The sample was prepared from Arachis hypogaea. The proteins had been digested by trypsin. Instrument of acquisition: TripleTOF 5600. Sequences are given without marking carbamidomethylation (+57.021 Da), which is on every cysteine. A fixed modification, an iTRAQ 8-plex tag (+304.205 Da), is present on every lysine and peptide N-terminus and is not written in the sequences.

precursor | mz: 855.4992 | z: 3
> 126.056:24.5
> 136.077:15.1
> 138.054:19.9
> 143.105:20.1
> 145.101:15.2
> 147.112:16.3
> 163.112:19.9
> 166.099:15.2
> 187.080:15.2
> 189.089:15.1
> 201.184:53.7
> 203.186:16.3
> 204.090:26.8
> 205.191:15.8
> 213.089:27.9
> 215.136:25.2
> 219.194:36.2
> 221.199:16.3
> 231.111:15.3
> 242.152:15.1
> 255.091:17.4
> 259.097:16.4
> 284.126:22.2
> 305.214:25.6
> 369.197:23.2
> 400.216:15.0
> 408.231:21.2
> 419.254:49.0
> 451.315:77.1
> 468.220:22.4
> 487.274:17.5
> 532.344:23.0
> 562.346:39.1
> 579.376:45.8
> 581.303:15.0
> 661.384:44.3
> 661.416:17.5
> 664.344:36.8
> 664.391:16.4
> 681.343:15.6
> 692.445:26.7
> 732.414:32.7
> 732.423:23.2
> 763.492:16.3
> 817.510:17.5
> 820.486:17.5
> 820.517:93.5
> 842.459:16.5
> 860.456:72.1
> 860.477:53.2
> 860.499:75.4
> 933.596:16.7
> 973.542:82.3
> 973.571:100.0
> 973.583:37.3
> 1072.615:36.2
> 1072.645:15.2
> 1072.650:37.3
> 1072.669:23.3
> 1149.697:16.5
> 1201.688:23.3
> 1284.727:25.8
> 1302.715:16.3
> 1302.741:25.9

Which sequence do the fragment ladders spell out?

The precursor, m/z 855.4992 with charge state 3+, has neutral mass 2563.476 Da.

The y series is read from the C-terminus and starts from water plus a proton (19.018):
y1 451.315: +432.297 = K(+304.21)
y2 579.376: +128.061 = Q
y4 763.492: +184.116 = a gap that fits A + L/I (order open)
y5 820.517: +57.025 = G
y6 933.596: +113.079 = L/I
Taking the last y ion from MH+ leaves 1630.89 = a gap, not read here

From a start of one proton (1.007), the b ions read from the N-terminal end:
b1 419.254: +418.247 = N with the terminal +304.21
b2 532.344: +113.090 = L/I
b3 661.384: +129.040 = E
b4 732.423: +71.039 = A
b5 860.477: +128.054 = Q
b6 973.571: +113.094 = L/I
b7 1072.645: +99.074 = V
b8 1201.688: +129.043 = E

Between the cleavages of b 1201.688 and y 933.596, by the precursor mass: 430.21 = a gap, not read here

Result: NLEAQLVE[gap 430.21]LG[gap 184.116]QK, incomplete where a mass is shown. Each L may be isoleucine.

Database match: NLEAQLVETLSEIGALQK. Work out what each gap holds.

The gap of 430.21 is TLSE, calculated 430.206.
The gap of 184.116 is AL, calculated 184.121.
Calculated mass 2563.468 Da; observed 2563.476 Da.

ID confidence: 0.99
Peak identities:
973.571 → b6
820.517 → y5
451.315 → y1
860.477 → b5
419.254 → b1
579.376 → y2
661.384 → b3
562.346 → y2-NH3
1284.727 → b9-H2O
305.214 → intact tag
1201.688 → b8
732.423 → b4
532.344 → b2
933.596 → y6
1149.697 → y8
842.459 → b5-H2O
763.492 → y4
1302.715 → b9
1072.645 → b7